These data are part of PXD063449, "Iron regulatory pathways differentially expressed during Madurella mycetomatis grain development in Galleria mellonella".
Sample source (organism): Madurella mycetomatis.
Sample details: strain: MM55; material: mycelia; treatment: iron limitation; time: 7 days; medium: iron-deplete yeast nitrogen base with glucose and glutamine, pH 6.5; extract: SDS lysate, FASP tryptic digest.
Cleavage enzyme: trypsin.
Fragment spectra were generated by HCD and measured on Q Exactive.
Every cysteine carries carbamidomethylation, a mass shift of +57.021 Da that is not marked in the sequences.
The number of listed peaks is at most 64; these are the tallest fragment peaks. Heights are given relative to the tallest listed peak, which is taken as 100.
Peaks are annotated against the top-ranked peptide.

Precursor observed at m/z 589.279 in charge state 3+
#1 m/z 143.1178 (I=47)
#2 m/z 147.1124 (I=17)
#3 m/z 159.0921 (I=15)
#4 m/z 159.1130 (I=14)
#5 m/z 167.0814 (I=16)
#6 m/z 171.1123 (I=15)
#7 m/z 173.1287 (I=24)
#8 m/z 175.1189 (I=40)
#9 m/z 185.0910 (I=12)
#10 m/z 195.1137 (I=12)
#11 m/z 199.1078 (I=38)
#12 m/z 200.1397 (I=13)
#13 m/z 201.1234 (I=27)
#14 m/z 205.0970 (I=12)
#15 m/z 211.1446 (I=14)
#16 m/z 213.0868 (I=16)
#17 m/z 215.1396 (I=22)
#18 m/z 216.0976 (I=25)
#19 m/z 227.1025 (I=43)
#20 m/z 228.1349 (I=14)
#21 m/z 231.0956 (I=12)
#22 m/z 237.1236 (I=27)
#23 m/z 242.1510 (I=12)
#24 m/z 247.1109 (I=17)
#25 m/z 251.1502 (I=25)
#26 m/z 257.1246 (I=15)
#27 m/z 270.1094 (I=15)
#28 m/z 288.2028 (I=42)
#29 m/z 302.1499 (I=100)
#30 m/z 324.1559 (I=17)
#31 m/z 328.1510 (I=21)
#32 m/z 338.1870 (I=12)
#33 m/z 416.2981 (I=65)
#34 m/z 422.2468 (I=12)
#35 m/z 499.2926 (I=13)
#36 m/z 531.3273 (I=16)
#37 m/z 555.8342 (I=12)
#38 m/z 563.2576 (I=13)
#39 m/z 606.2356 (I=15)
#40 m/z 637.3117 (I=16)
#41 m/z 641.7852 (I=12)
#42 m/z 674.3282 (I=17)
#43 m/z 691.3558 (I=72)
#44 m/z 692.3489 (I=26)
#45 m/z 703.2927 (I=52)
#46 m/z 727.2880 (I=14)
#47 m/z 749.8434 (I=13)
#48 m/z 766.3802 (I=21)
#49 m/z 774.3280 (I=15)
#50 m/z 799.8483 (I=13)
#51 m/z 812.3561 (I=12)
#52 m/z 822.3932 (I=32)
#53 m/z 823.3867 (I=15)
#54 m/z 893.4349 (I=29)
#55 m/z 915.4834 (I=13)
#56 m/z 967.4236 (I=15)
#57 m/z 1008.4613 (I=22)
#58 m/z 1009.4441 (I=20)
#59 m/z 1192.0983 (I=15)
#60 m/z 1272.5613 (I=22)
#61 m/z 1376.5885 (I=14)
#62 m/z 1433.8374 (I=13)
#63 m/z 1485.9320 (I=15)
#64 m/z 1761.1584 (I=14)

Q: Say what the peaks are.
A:
y1 +K 147.1124
y3 +LR 416.2981
y4 +D 531.3273
y5 +C 691.3558
y6 +M 822.3932
y7 +A 893.4349
y8 +D 1008.4613
y10 +TY 1272.5613
y12^2+ +PE 749.8434
b2 +AV 171.1123
y3-NH3^2+ 200.1397
y5-NH3 674.3282
a2 143.1178
internal-PPE 324.1559
internal-PET 328.1510
internal-PPETYD 703.2927

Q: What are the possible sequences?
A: AVPPETYDAMCDLRK
Confidence: 99%

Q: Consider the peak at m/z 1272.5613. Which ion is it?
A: The peak at m/z 1272.5613 belongs to y10, i.e. the last 10 residues (TYDAMCDLRK), charge 1+.

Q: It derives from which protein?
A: Hydroxymethylglutaryl-CoA synthase (MMYC01_206397, A0A175W068), residues 409 to 423.